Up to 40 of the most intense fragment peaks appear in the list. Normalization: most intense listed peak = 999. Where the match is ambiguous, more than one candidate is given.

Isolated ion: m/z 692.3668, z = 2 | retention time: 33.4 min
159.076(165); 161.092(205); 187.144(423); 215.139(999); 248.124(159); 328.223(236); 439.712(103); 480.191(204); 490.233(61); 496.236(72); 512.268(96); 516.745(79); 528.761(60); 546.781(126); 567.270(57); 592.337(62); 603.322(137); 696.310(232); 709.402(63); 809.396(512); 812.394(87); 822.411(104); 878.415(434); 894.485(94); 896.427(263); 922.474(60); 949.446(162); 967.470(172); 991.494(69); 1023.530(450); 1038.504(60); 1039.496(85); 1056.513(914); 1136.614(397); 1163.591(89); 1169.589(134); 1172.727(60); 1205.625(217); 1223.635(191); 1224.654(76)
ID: TLIPFHNAELSAA (prob. 0.99)
Calculated mass: 1382.7194 Da
Mass error: -0.3 ppm
Share of listed intensity explained: 67%
Bonds covered: 8 of 12
Species: Ferrimicrobium acidiphilum
Neutral mass: 1382.719 Da
Cleavage: one end was not made by the enzyme
Residues the ladder does not order: T1-L2, P4-F5, N7-A8
Peak assignments:
b2	215.14
y10	1056.51
b9	1023.53
a2	187.14
b10	1136.61
b3	328.22
internal-PFHNAE	696.31
b11-H2O	1205.63
y2	161.09
b11	1223.64
internal-SA	159.08
y3	248.12
b11-H2O++	603.32
y11	1169.59
b9++	512.27
b8	894.49
y8	812.39
y10-NH3	1039.50
b6	709.40
y10++	528.76
y10-H2O	1038.50
internal-PFHNA	567.27

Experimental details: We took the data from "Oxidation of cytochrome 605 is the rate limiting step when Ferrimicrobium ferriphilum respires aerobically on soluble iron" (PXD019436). Sample from Ferrimicrobium acidiphilum DSM 19497. Sample details: strain: DSM 19497; material: cells. Proteolysis: trypsin. MS/MS on Orbitrap Fusion, fragmentation by HCD.